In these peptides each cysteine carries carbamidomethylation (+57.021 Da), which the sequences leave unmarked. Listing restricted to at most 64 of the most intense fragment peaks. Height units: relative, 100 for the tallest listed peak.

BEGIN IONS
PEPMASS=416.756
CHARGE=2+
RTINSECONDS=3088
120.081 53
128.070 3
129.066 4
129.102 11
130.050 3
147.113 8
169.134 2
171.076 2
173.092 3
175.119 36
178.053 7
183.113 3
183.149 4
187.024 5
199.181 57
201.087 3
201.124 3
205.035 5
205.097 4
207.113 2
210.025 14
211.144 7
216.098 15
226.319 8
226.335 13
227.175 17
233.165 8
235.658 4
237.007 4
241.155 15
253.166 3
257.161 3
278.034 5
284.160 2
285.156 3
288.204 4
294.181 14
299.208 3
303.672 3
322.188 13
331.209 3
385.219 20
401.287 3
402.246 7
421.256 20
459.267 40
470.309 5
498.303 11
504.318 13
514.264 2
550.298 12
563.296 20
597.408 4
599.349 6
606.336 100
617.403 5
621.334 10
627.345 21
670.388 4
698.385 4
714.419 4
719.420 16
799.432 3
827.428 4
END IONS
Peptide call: LLFGAGVR
Confidence: near certain
Other possibilities: none close
Mods: none; Bond coverage: 6 of 7; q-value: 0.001; Order not shown by the fragments: G6-V7
Marked peaks: y1 = 175.12 | y3 = 331.21 | y4 = 402.25 | y5 = 459.27 | y6 = 606.34 | y6^2+ = 303.67 | y7 = 719.42 | b2 = 227.18 | y2-NH3 = 257.16 | y4-NH3 = 385.22 | a2 = 199.18 | int GA = 129.07 | int FG = 205.10 | int GAGV = 285.16 | Imm-F = 120.08
Probable co-eluting peptide: IRDLEAEVFR/3 at m/z 416.56, with y2 = 322.19 | y3 = 421.26 | b4 = 498.30 | y4 = 550.30 | y5 = 621.33 | b5 = 627.35 | b6 = 698.39 | b7 = 827.43

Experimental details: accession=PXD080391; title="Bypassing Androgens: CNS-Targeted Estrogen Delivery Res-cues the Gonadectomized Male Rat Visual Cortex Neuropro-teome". The biological source of the sample is Rattus norvegicus. The digesting enzyme was trypsin. Acquisition was done on Orbitrap Exploris 480.